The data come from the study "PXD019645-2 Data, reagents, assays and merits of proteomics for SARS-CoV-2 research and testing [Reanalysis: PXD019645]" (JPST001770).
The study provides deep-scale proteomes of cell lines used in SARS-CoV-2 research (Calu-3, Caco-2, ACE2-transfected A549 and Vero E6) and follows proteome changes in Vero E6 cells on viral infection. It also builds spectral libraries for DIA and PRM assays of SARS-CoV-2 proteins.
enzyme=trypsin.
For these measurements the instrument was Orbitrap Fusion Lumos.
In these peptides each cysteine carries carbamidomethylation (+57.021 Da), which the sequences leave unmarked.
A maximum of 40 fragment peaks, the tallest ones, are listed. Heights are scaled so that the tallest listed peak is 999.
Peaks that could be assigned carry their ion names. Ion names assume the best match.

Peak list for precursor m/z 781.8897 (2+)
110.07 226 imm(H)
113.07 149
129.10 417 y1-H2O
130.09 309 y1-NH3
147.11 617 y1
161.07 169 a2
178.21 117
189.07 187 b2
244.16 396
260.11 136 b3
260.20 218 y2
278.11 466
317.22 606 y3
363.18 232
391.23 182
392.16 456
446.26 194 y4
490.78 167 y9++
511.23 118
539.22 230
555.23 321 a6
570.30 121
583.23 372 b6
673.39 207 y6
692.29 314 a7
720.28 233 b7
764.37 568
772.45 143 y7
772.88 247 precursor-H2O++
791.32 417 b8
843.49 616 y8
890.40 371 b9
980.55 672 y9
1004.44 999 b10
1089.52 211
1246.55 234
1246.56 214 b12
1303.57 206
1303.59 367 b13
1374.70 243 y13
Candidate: GMAEGHHAVNIEGLK
Confidence in the match: 99%
Formula: C66H107N21O21S
Calculated mass: 1561.7671 Da
Share of listed intensity explained: 71%
Bond coverage: 11 of 14
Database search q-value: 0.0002
Measured neutral mass: 1561.765 Da
Order taken from the database: G1-M2, E4-H6